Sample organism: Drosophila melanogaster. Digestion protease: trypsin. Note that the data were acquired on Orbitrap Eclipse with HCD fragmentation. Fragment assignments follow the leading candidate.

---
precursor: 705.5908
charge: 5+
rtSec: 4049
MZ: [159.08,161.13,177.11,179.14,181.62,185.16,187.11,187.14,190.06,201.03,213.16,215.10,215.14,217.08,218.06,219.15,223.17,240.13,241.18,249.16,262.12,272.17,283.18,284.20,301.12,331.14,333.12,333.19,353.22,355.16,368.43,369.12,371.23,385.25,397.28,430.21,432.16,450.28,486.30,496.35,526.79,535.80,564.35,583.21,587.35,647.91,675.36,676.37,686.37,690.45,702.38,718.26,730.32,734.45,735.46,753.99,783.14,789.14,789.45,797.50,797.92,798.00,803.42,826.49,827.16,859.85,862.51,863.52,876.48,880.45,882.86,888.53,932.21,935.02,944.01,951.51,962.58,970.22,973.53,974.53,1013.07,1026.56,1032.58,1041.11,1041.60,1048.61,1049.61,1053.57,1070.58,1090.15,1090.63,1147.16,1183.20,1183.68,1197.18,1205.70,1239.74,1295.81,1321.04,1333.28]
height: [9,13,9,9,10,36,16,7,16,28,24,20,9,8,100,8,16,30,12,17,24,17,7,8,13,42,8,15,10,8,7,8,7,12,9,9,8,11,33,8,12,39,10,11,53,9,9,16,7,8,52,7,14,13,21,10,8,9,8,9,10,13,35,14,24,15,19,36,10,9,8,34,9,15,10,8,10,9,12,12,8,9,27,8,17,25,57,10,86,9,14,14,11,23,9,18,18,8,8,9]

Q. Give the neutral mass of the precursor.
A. 3522.918 Da, from (m/z − 1.00728) × 5.

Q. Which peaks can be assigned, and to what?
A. y2 at 272.17, y3 at 385.25, y4 at 486.30, y5 at 587.35, y6 at 702.38, y7 at 803.42, y9 at 973.53, y10 at 1070.58, y10^2+ at 535.80, y17^2+ at 935.02, y19^2+ at 1041.11, y20^2+ at 1090.63, y21^2+ at 1147.16, y23^3+ at 826.49, y25^3+ at 888.53, y26^3+ at 932.21, y27^3+ at 970.22, b2 at 218.06, b3 at 331.14, b4 at 430.21, b7 at 730.32, y10-H2O^2+ at 526.79, y15-H2O^2+ at 797.92, a2 at 190.06, IV-CO internal at 185.16, SV internal at 187.11, LT-CO internal at 187.14, IV internal at 213.16, VD internal at 215.10, LT internal at 215.14, TD internal at 217.08, VLA internal at 284.20, DAN internal at 301.12, NMS internal at 333.12, SVLA internal at 371.23, VLAL internal at 397.28, DANM internal at 432.16, y9 isotope at 974.53, y19^2+ isotope at 1041.60

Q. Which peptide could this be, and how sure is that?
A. GC[+57.0215]IVDANMSVLALVVLKKGEKDIPGLTDTTIPR (confidence 0.99)
Further peaks fit a co-eluting peptide: GFGVSVQGIIIYR, charge 2, m/z 704.90; its peaks: b3 at 262.12, y4 at 564.35, y6 at 734.45, y7 at 862.51, y9 at 1048.61